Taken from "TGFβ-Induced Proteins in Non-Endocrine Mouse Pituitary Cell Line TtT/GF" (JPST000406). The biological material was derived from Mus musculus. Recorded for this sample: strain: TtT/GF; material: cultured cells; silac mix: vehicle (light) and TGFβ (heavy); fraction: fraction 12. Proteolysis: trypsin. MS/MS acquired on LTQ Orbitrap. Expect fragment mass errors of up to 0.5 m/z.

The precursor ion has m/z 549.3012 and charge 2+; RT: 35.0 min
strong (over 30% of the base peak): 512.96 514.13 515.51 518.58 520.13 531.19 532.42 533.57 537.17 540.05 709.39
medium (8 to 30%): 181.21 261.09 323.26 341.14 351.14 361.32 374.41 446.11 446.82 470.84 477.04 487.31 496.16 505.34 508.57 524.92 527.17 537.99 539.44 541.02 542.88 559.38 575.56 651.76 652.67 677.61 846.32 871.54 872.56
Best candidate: GPAYGLSAEVK(+6.02)
Est. probability: 99%
PTMs: a heavy SILAC label on K11
Calculated monoisotopic mass: 1096.5860 Da
Bond coverage: 5 of 10
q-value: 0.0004
Peaks accounted for: 539.44 -> y5 | 709.39 -> y7 | 872.56 -> y8 | 446.11 -> b5 | 559.38 -> b6 | 846.32 -> b9 | 540.05 -> parent-H2O^2